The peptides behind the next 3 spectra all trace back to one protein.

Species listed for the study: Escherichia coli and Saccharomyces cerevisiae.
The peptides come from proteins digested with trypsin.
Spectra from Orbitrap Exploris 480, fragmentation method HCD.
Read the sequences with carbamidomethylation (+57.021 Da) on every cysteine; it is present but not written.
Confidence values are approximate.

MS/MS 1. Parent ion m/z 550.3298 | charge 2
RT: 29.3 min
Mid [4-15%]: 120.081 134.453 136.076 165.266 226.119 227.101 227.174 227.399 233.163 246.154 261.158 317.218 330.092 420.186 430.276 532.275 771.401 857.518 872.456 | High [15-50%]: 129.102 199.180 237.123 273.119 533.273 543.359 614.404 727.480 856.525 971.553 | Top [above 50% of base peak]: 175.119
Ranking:
- KDELALALAR (prob. 90%)
Annotated peaks: 175.119: y1, 971.553: y9, 856.525: y8, 614.404: y6, 543.359: y5, 727.480: y7, 246.154: y2, 430.276: y4, 226.119: b2-H2O, 227.101: b2-NH3

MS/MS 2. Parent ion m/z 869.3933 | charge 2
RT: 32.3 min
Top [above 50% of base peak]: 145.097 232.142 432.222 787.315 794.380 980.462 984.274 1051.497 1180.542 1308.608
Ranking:
- TAEQQEAWQAYAEGR (prob. 99%)
Annotated peaks: 794.380: y7, 1051.497: y9, 1308.608: y11, 1180.542: y10, 980.462: y8, 145.097: a2, 232.142: y2, 432.222: y4

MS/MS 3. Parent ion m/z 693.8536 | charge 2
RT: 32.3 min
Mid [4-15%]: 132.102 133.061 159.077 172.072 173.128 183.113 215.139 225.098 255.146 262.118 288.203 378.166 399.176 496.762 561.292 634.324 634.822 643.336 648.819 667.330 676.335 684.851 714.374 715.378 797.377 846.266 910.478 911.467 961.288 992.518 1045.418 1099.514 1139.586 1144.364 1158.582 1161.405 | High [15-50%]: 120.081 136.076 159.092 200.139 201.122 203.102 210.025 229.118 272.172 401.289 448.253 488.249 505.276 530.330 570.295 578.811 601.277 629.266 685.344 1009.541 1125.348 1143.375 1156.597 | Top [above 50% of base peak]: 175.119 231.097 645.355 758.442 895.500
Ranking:
- TEFNHIDEIIR (prob. 99%)
Annotated peaks: 758.442: y6, 231.097: b2, 895.500: y7, 645.355: y5, 175.119: y1, 203.102: a2, 578.811: y9++, 120.081: immonium F, 448.253: y7++, 685.344: precursor-NH3++, 1009.541: y8, 1156.597: y9, 505.276: y8++, 530.330: y4, 570.295: y9-NH3++, 201.122: int. ID-CO, 401.289: y3, 229.118: int. ID, 629.266: b5, 601.277: a5, 684.851: precursor-H2O++, 496.762: y8-NH3++, 288.203: y2, 992.518: y8-NH3, 378.166: b3, 634.822: y10-NH3++, 634.324: y10-H2O++, 399.176: int. FNH, 262.118: int. FN, 1099.514: b9, 643.336: y10++, 1139.586: y9-NH3

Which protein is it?
DNA mismatch repair protein MutL (mutL, Q8XDN4, Escherichia coli).

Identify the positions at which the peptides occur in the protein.
KDELALALAR (65-74), TAEQQEAWQAYAEGR (114-128), TEFNHIDEIIR (166-176).

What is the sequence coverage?
They cover 6% of the protein, 36 of its 615 residues.